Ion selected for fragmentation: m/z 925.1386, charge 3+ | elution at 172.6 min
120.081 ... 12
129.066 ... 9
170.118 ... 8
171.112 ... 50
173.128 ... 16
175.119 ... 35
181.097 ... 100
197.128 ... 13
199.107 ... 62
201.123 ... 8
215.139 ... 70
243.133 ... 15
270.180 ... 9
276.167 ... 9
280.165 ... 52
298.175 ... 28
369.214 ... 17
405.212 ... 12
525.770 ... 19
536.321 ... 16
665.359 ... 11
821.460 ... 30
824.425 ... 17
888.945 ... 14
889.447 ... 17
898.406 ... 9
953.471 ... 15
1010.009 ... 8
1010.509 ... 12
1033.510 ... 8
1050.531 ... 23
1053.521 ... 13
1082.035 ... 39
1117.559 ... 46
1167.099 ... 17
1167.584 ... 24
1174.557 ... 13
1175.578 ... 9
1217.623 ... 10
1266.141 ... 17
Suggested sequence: EIPTVAGSLEEALNALDNDREFLTR
Match probability: 99%
Modified residues: none
Molecular formula: C119H193N33O43
Monoisotopic mass: 2772.3930 Da
Share of listed intensity explained: 89%
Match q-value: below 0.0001
Observed mass: 2772.394 Da
Residues whose order the peaks leave open: E1-I2, A12-D17, N18-D19, F22-L23
Identified fragments: 181.097 internal-PT-H2O, 215.139 a_2, 199.107 internal-PT, 280.165 internal-PTV-H2O, 171.112 internal-VA, 1117.559 y_20++, 1082.035 y_19++, 175.119 y_1, 821.460 y_6, 298.175 internal-PTV, 1050.531 y_8, 525.770 y_8++, 824.425 y_14++, 1167.099 y_21++, 1266.141 y_23++, 369.214 internal-PTVA, 889.447 y_15++ 13C, 173.128 internal-TV-CO, 536.321 y_4, 953.471 y_16++, 243.133 b_2, 888.945 y_15++, 1053.521 y_18++, 1010.509 y_17++ 13C, 120.081 imm F, 665.359 y_5, 1217.623 y_22++, 276.167 y_2, 129.066 internal-AG, 201.123 internal-TV, 1010.009 y_17++, 1033.510 y_8-NH3

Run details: The study covers Candida albicans and Proteus mirabilis HI4320. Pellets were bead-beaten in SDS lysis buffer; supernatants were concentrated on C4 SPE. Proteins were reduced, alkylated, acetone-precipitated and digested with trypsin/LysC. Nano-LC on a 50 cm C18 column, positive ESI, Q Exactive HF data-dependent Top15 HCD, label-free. Sample conditions: strain: HI4320; medium: KBM cell culture medium; treatment: none (unconditioned medium); time: 5 h. Digestion: trypsin. Tandem mass spectra were obtained on Q Exactive HF.